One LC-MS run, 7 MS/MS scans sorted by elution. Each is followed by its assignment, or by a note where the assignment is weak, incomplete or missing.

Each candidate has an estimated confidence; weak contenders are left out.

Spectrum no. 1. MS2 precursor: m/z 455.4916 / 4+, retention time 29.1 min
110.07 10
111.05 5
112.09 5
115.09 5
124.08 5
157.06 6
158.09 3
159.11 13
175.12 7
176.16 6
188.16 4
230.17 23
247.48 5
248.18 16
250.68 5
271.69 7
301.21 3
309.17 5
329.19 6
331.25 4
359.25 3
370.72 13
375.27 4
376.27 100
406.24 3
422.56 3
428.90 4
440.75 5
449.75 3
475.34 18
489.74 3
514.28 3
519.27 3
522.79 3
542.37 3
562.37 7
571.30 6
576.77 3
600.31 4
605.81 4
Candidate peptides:
1. [TMT6plex]-RRES[Phospho]ASSSSSVK[TMT6plex] | 0.95
Modified residues: a TMT 6/10/11-plex tag on the N-terminus, phosphorylation on S4 and a TMT 6/10/11-plex tag on K12; Matched intensity: 57%; Order taken from the database: R1-R2, E3-S9
Peak identities: 376.27: y1 +K[TMT6plex], 475.34: y2 +V, 562.37: y3 +S, 542.37: b2 +[TMT6plex]-RR, 271.69: b2++, 359.25: y1-NH3, 370.72: b4-H3PO4++, 406.24: b5-H3PO4++, 449.75: b6-H3PO4++, 489.74: b6-H2O++, 576.77: b8-H2O++, 112.09: imm. R-NH3, 230.17: tag ion

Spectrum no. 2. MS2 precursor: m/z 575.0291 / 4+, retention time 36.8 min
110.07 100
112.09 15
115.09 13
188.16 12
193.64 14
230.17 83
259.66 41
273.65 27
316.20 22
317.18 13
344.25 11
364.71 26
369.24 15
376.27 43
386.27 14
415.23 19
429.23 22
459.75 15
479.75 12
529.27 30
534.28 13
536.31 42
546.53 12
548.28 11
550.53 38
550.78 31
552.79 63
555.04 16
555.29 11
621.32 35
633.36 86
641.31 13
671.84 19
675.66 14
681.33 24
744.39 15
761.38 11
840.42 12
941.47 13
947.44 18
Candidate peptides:
1. [TMT6plex]-RC[Carbamidomethyl]LS[Phospho]ETHGEREPC[Carbamidomethyl]K[TMT6plex] | 0.99
Modified residues: a TMT 6/10/11-plex tag on the N-terminus, carbamidomethylation on C2, phosphorylation on S4, carbamidomethylation on C13 and a TMT 6/10/11-plex tag on K14; Matched intensity: 73%; Order taken from the database: L3-E5, G8-E9, R10-E11
Peak identities: 376.27: y1 +K[TMT6plex], 536.31: y2 +C[Carbamidomethyl], 633.36: y3 +P, 317.18: y3++, 459.75: y5++ +RE, 552.79: y7++ +GE, 621.32: y8++ +H, 671.84: y9++ +T, 386.27: b1 +[TMT6plex]-R, 193.64: b1++, 273.65: b2++ +C[Carbamidomethyl], 744.39: y4-H2O, 529.27: b2-NH3, 364.71: b4-H3PO4++, 429.23: b5-H3PO4++, 479.75: b6-H3PO4++, 548.28: b7-H3PO4++, 641.31: b9-H3PO4++, 550.53: p-H3PO4++++, 110.07: imm. H, 112.09: imm. R-NH3, 230.17: tag ion, 550.78: p-H3PO4++++ 13C

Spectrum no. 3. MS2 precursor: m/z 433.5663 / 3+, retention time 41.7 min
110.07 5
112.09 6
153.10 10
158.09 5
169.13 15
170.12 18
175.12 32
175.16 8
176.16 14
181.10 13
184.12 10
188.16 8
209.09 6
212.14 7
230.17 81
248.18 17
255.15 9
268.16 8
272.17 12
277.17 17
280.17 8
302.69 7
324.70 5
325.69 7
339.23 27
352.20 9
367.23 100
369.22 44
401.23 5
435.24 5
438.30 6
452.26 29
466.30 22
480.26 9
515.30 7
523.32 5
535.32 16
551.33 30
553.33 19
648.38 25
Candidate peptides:
1. [TMT6plex]-HVSPVT[Phospho]PPR | 0.99
Modified residues: a TMT 6/10/11-plex tag on the N-terminus and phosphorylation on T6; Matched intensity: 76%; Order taken from the database: V5-T6
Peak identities: 175.12: y1 +R, 272.17: y2 +P, 369.22: y3 +P, 367.23: b1 +[TMT6plex]-H, 184.12: b1++, 466.30: b2 +V, 553.33: b3 +S, 277.17: b3++, 325.69: b4++ +P, 158.09: y1-NH3, 255.15: y2-NH3, 352.20: y3-NH3, 452.26: y4-H3PO4, 551.33: y5-H3PO4, 648.38: y6-H3PO4, 324.70: y6-H3PO4++, 535.32: b3-H2O, 268.16: b3-H2O++, 339.23: a1, 438.30: a2, 110.07: imm. H, 112.09: imm. R-NH3, 230.17: tag ion

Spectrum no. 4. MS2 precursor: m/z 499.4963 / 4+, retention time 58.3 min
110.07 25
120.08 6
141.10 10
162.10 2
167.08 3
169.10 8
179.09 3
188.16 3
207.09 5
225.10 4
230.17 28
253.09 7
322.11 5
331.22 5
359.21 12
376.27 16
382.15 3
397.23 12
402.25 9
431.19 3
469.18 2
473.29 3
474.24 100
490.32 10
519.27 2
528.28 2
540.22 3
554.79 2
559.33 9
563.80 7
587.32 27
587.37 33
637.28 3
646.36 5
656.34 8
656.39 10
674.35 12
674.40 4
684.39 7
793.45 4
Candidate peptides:
1. [TMT6plex]-EDLSPAFDHS[Phospho]PNK[TMT6plex] | 0.99
Modified residues: a TMT 6/10/11-plex tag on the N-terminus, phosphorylation on S10 and a TMT 6/10/11-plex tag on K13; Matched intensity: 87%; Order taken from the database: P5-S10
Peak identities: 376.27: y1 +K[TMT6plex], 490.32: y2 +N, 587.37: y3 +P, 359.21: b1 +[TMT6plex]-E, 474.24: b2 +D, 587.32: b3 +L, 674.35: b4 +S, 473.29: y2-NH3, 656.39: y4-H3PO4, 793.45: y5-H3PO4, 397.23: y5-H3PO4++, 528.28: y7-H3PO4++, 563.80: y8-H3PO4++, 656.34: b4-H2O, 331.22: a1, 559.33: a3, 646.36: a4, 141.10: internal PA-CO, 169.10: internal PA, 225.10: internal DH-CO, 253.09: internal DH, 431.19: internal PAFD, 110.07: imm. H, 120.08: imm. F, 230.17: tag ion

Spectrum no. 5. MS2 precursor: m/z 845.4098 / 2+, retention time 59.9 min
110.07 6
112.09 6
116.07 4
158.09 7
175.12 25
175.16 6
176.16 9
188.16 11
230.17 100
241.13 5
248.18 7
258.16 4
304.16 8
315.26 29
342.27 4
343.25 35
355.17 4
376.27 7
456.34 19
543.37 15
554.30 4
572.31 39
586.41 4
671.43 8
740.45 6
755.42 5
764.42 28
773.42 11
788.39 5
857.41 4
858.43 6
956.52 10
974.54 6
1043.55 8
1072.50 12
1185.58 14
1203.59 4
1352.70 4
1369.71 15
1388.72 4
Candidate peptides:
1. [TMT6plex]-ILSQSTDS[Phospho]LNM[Oxidation]R | 0.70
2. [TMT6plex]-ILSQS[Phospho]TDSLNM[Oxidation]R | 0.20
3. [TMT6plex]-ILSQST[Phospho]DSLNM[Oxidation]R | 0.05
Peak identities (top candidate): 175.12: y1 +R, 343.25: b1 +[TMT6plex]-I, 456.34: b2 +L, 543.37: b3 +S, 671.43: b4 +Q, 974.54: b7 +STD, 158.09: y1-NH3, 258.16: y2-CH4SO, 740.45: b5-H2O, 956.52: b7-H2O, 1043.55: b8-H3PO4, 315.26: a1, 112.09: imm. R-NH3, 230.17: tag ion

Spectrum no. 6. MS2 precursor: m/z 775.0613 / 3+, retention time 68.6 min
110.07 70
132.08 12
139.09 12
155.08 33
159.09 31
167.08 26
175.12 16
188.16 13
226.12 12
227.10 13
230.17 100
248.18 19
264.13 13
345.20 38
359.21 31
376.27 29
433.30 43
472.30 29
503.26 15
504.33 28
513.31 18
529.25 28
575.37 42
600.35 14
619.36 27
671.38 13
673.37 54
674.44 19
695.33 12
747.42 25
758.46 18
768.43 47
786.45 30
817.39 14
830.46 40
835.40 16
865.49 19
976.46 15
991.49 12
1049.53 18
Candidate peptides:
1. [TMT6plex]-ELFQT[Phospho]PGHTEEAVAAGK[TMT6plex] | 0.90
2. [TMT6plex]-ELFQTPGHT[Phospho]EEAVAAGK[TMT6plex] | 0.10
Modified residues: a TMT 6/10/11-plex tag on the N-terminus, phosphorylation on T5 and a TMT 6/10/11-plex tag on K17; Matched intensity: 46%; Order taken from the database: T5-A12
Peak identities (top candidate): 376.27: y1 +K[TMT6plex], 433.30: y2 +G, 504.33: y3 +A, 575.37: y4 +A, 674.44: y5 +V, 359.21: b1 +[TMT6plex]-E, 472.30: b2 +L, 619.36: b3 +F, 747.42: b4 +Q, 830.46: b5-H3PO4, 110.07: imm. H, 230.17: tag ion

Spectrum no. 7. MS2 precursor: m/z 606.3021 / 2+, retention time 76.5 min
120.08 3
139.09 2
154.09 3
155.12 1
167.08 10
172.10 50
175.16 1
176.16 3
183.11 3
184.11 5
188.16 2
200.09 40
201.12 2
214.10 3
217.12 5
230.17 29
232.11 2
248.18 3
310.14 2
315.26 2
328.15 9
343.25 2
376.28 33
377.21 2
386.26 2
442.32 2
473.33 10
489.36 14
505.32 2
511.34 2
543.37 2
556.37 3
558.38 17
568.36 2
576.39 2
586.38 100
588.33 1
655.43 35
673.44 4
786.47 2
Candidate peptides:
1. [Acetyl]-M[Oxidation]PAT[Phospho]PSLK[TMT6plex] | 0.85
2. [Acetyl]-M[Oxidation]PATPS[Phospho]LK[TMT6plex] | 0.10
Modified residues: acetylation on the N-terminus, oxidation on M1, phosphorylation on T4 and a TMT 6/10/11-plex tag on K8; Matched intensity: 32%; Order taken from the database: M1-T4
Peak identities (top candidate): 376.28: y1 +K[TMT6plex], 489.36: y2 +L, 576.39: y3 +S, 673.44: y4 +P, 558.38: y3-H2O, 655.43: y4-H2O, 230.17: tag ion

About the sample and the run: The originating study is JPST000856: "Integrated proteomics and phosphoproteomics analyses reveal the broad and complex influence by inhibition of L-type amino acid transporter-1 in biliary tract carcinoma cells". Sample source (organism): Homo sapiens. The sample: strain: KKU-100; material: biliary tract cancer cells; extract: IMAC phosphopeptide enrichment. Proteolytic enzyme: trypsin. Data acquired on Q Exactive.